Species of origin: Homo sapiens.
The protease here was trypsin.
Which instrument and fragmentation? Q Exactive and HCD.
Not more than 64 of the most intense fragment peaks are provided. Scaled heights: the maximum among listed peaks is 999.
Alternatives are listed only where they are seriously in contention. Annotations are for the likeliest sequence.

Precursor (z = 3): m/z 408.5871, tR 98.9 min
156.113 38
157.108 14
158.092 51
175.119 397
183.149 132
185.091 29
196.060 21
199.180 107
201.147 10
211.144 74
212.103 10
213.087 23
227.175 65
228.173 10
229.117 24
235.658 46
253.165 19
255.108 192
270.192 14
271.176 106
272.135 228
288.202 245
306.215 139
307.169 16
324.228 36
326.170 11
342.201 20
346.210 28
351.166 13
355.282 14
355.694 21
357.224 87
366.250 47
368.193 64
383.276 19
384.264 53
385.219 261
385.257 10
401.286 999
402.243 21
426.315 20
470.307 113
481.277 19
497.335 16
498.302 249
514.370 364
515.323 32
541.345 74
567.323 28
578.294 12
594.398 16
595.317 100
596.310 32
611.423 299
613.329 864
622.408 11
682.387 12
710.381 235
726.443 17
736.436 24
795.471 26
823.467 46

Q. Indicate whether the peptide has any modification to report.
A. No modification to report.

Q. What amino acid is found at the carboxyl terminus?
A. Arginine (R).

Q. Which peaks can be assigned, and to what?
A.
175.119  y(1) +R
288.202  y(2) +L
401.286  y(3) +L
201.147  y(3)++
514.370  y(4) +L
611.423  y(5) +P
306.215  y(5)++
726.443  y(6) +D
272.135  b(2) +DR
385.219  b(3) +L
498.302  b(4) +I
613.329  b(5) +D
307.169  b(5)++
710.381  b(6) +P
355.694  b(6)++
823.467  b(7) +L
157.108  y(1)-H2O
158.092  y(1)-NH3
270.192  y(2)-H2O
271.176  y(2)-NH3
383.276  y(3)-H2O
384.264  y(3)-NH3
594.398  y(5)-NH3
255.108  b(2)-NH3
368.193  b(3)-NH3
481.277  b(4)-NH3
595.317  b(5)-H2O
357.224  a(3)
470.307  a(4)
682.387  a(6)
795.471  a(7)
183.149  PL-CO internal
185.091  DP-CO internal
199.180  LI-CO internal
211.144  PL internal
213.087  DP internal
227.175  LI internal
229.117  ID internal
324.228  PLL internal
326.170  IDP internal
342.201  LID internal

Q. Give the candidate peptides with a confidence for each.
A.
1) DRLIDPLLLR, probability 0.99

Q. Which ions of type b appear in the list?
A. b2, b3, b4, b5, b6 and b7.

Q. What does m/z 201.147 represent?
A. The ion observed at m/z 201.147 is y(3)++. It represents the last 3 residues (LLR), charge 2+.